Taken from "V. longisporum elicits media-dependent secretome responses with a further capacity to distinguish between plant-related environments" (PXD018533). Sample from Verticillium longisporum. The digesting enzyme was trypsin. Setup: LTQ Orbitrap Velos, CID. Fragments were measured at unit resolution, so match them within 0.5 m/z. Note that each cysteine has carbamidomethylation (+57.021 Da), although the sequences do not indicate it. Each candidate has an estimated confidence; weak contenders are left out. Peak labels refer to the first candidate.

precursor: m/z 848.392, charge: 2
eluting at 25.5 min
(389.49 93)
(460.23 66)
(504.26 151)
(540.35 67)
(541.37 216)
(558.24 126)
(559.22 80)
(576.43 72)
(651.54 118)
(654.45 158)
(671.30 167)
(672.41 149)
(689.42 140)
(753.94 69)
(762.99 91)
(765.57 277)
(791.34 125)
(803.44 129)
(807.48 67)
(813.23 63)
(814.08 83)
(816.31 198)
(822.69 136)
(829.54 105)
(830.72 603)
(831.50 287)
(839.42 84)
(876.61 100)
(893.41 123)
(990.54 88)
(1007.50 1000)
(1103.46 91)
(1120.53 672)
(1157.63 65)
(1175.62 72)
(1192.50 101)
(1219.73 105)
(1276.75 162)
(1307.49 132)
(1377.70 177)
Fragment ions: 504.26 is y4+, 651.54 is y5+ +F, 765.57 is y6+ +N, 893.41 is y7+ +Q, 1007.50 is y8+ +N, 1120.53 is y9+ +I, 1219.73 is y10+ +V, 1276.75 is y11+ +G, 1377.70 is y12+ +T, 762.99 is y13++ +M(ox), 791.34 is y14++ +G, 576.43 is b6+, 689.42 is b7+ +I, 803.44 is b8+ +N, 1192.50 is b11+ +QNF, 1307.49 is b12+ +D, 990.54 is y8-NH3+, 1103.46 is y9-NH3+, 753.94 is y13-H2O++, 460.23 is b5-NH3+, 558.24 is b6-H2O+, 671.30 is b7-H2O+, 1175.62 is b11-NH3+, 839.42 is precursor-H2O++
Sequence: NGM(ox)TGVINQNFDNQK (near certain, 99%)
Formula: C69H110N22O26S; Matched intensity: 64%; Bond coverage: 12 of 14; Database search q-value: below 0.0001; Neutral mass: 1694.769 Da